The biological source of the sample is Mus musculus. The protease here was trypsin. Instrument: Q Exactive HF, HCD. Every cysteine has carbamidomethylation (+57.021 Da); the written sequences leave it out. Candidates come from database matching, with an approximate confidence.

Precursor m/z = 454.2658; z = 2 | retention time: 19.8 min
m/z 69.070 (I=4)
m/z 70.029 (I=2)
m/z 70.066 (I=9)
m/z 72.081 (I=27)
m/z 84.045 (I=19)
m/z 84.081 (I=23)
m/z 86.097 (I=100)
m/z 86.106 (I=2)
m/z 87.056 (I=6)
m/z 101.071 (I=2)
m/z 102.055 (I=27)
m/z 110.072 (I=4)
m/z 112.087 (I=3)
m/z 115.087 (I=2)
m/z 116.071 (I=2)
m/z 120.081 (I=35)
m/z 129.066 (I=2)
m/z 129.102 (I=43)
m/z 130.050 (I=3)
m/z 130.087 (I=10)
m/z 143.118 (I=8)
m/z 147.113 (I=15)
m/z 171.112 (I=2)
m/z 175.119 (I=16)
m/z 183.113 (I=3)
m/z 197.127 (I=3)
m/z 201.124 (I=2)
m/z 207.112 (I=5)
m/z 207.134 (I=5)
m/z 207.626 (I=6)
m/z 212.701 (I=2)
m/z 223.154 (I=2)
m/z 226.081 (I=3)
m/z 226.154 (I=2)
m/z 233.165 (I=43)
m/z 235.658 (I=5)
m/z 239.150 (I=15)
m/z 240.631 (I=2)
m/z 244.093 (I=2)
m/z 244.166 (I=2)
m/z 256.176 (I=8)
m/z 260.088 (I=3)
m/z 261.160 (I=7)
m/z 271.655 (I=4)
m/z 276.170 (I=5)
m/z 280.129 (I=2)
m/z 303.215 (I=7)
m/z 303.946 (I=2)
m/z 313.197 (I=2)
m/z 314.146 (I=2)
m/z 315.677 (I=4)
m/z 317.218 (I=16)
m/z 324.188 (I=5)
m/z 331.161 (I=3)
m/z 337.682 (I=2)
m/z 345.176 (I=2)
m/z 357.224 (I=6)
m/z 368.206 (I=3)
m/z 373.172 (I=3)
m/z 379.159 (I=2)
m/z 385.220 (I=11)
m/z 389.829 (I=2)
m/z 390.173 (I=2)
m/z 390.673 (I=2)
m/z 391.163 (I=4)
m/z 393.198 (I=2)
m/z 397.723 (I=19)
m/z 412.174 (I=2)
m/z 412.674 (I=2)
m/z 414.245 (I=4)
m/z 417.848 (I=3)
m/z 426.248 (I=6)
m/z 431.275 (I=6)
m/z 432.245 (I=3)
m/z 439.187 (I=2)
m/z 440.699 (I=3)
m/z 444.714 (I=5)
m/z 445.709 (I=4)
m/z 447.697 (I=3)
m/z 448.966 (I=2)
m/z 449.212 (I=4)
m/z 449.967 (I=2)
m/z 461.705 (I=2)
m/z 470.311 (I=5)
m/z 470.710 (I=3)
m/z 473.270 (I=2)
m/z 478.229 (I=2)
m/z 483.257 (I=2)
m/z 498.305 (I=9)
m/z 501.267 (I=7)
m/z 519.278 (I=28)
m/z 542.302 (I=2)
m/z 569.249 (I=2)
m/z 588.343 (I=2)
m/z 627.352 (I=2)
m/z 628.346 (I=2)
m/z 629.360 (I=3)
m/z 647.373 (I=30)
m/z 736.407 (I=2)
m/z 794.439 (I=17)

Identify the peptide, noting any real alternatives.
{"IFKSDGLK": "high"}

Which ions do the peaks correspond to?
84.08 (imm K-NH3), 86.10 (imm L/I), 120.08 (imm F), 129.10 (y1-H2O), 130.09 (y1-NH3), 143.12 (internal GL-CO), 147.11 (y1), 171.11 (internal GL), 233.17 (a2), 260.09 (internal SDG), 261.16 (b2), 276.17 (internal FK), 315.68 (y6-NH3++), 317.22 (y3), 324.19 (y6++), 331.16 (internal KSD), 373.17 (internal SDGL), 397.72 (y7++), 432.25 (y4), 478.23 (internal FKSD), 501.27 (y5-H2O), 519.28 (y5), 629.36 (y6-H2O), 647.37 (y6), 794.44 (y7)

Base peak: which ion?
It is imm L/I at m/z 86.097: the immonium ion of leucine or isoleucine.

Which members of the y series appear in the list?
y1, y3, y4, y5, y6 and y7.

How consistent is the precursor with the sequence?
The calculated value is m/z 454.2660, and the resulting error is -0.5 ppm.